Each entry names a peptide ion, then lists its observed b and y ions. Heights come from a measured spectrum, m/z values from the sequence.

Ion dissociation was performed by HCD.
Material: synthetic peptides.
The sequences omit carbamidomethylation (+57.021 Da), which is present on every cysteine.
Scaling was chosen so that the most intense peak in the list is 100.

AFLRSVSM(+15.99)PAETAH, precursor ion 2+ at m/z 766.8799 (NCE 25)
156.08 100 y1
219.11 2 b2
227.11 28 y2
328.16 26 y3
454.74 2 b8^2+
457.20 7 y4
488.30 5 b4
503.26 2 b9^2+
528.24 2 y5
538.78 6 b10^2+
575.33 2 b5
601.29 2 y11^2+
603.30 6 b11^2+
625.29 28 y6
653.83 8 b12^2+
657.83 3 y12^2+
674.40 7 b6
689.35 4 b13^2+
761.43 6 b7
772.33 3 y7
859.36 5 y8
908.47 35 b8
1045.46 2 y10
1076.56 5 b10
1205.60 16 b11
1306.65 11 b12
1377.68 47 b13

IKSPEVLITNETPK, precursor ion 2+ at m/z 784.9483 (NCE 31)
147.11 11 y1
242.19 77 b2
244.17 100 y2
329.22 60 b3
345.21 10 y3
474.26 2 y4
555.31 2 b5
588.30 13 y5
620.84 24 y11^2+
654.38 6 b6
664.36 11 y12^2+
689.35 38 y6
728.41 27 y13^2+
767.47 6 b7
802.43 37 y7
880.55 3 b8
915.51 44 y8
981.60 1 b9
1014.58 19 y9
1143.63 10 y10
1224.68 3 b11
1240.68 82 y11
1327.71 77 y12

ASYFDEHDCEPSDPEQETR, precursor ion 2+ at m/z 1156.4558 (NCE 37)
175.12 7 y1
276.17 12 y2
322.14 1 b3
533.27 11 y4
584.24 1 b5
662.31 2 y5
759.36 100 y6
850.34 4 b7
874.39 2 y7
961.42 2 y8
965.36 5 b8
1058.47 24 y9
1125.39 2 b9
1187.52 4 y10
1254.44 4 b10
1347.55 5 y11
1462.58 6 y12
1553.55 2 b13

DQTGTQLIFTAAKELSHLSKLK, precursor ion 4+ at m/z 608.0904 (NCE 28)
147.11 7 y1
244.09 54 b2
260.20 3 y2
345.14 7 b3
524.98 10 y14^3+
562.67 7 y15^3+
588.41 3 y5
600.36 6 y16^3+
627.38 4 y11^2+
643.05 9 y17^3+
662.90 6 y12^2+
676.73 15 y18^3+
695.74 54 y19^3+
713.42 13 y13^2+
729.42 100 y20^3+
786.96 45 y14^2+
843.50 24 y15^2+
900.04 17 y16^2+
964.07 12 y17^2+

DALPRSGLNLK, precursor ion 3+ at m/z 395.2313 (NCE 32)
147.11 44 y1
187.07 26 b2
244.17 13 y4^2+
260.20 17 y2
277.16 1 b5^2+
374.24 3 y3
394.24 2 y7^2+
442.77 100 y8^2+
499.31 29 y9^2+
534.83 4 y10^2+
631.38 4 y6
787.48 1 y7
884.53 4 y8